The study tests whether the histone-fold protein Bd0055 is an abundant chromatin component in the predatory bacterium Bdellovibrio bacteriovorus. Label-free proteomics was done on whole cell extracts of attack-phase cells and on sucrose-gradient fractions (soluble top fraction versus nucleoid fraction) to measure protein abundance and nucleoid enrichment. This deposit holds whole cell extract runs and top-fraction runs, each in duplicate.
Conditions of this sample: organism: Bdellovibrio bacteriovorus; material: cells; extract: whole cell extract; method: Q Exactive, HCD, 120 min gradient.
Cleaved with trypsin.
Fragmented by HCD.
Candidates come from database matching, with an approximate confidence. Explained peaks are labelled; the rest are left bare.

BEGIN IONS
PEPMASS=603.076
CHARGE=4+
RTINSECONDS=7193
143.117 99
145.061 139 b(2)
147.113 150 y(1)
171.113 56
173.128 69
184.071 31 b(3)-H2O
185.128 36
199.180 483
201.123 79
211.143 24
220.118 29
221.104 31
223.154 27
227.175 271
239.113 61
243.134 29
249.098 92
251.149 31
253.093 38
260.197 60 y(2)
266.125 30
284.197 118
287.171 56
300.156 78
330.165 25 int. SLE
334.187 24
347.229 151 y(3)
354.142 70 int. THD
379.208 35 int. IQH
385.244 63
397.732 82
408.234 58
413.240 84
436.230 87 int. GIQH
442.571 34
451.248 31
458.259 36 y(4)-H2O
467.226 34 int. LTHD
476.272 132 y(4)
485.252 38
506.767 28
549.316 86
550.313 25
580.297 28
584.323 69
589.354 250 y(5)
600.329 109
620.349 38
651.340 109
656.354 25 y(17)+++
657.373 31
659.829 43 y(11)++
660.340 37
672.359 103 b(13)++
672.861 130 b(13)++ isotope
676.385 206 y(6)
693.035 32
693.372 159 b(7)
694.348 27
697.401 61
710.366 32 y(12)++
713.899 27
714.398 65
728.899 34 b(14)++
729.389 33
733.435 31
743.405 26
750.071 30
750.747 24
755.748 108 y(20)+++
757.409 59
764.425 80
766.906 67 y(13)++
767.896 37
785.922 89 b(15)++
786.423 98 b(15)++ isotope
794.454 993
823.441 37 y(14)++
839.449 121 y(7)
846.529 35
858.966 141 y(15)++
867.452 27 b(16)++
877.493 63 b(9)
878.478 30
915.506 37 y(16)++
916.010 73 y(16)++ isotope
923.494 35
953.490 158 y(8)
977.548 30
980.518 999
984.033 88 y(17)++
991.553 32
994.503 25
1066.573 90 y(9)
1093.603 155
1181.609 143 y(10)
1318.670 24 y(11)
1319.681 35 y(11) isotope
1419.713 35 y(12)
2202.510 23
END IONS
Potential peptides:
  GSGIQHIALLTHDINYSLESLK (99%)
PTMs: none | Molecular formula: C107H173N29O34 | Calculated mass: 2408.2700 Da | Share of listed intensity explained: 38% | Bonds covered: 18 of 21 | Precursor neutral mass: 2408.275 Da
Likely also present: ILGEPIVFYR (2+), giving 227.175 b(2), 284.197 b(3), 413.240 b(4), 485.252 y(3), 584.323 y(4), 697.401 y(5), 794.454 y(6), 923.494 y(7), 980.518 y(8), 1093.603 y(9)